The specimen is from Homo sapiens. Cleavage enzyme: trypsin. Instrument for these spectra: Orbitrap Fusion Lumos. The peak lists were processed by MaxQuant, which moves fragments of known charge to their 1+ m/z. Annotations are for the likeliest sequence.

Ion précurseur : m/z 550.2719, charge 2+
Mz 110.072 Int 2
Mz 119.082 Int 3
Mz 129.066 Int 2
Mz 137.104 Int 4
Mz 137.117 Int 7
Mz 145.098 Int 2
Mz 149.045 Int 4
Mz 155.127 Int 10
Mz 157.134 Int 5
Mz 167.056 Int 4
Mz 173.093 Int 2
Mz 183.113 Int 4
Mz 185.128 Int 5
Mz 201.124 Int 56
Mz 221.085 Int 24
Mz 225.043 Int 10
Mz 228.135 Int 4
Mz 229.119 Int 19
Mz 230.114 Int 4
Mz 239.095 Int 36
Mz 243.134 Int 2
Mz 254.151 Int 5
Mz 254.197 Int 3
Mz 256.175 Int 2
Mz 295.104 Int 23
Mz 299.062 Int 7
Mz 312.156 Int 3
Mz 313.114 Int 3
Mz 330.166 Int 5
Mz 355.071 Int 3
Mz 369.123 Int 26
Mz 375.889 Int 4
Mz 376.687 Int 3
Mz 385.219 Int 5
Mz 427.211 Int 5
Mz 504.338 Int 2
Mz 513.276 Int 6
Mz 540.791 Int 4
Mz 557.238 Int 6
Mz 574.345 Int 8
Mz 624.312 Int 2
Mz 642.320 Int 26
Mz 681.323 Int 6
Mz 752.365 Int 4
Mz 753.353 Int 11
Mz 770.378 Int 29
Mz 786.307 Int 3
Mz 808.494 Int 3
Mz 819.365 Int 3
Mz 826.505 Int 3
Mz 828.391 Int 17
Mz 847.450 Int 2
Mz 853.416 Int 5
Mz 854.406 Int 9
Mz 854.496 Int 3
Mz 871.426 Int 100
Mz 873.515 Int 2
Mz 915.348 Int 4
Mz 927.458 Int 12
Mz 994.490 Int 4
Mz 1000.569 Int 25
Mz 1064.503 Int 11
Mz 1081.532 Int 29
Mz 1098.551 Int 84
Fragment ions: 155.127 y1 +K[Label:13C(6)15N(2)], 385.219 y3 +TE, 513.276 y4 +Q, 642.320 y5 +E, 770.378 y6 +Q, 871.426 y7 +T, 229.119 b2 +DL, 330.166 b3 +T, 137.117 y1-H2O, 624.312 y5-H2O, 752.365 y6-H2O, 753.353 y6-NH3, 376.687 y6-H2O^2, 853.416 y7-H2O, 854.406 y7-NH3, 427.211 y7-H2O^2, 312.156 b3-H2O, 201.124 a2, 230.114 int TQ
Plausible peptides:
1. DLTQEQTEK[Label:13C(6)15N(2)] - firm, 99%
Formula: C38[13C]6H74N10[15N]2O20
Calculated mass: 1098.5284 Da
Cleavages seen: 6 of 8
Measured neutral mass: 1098.529 Da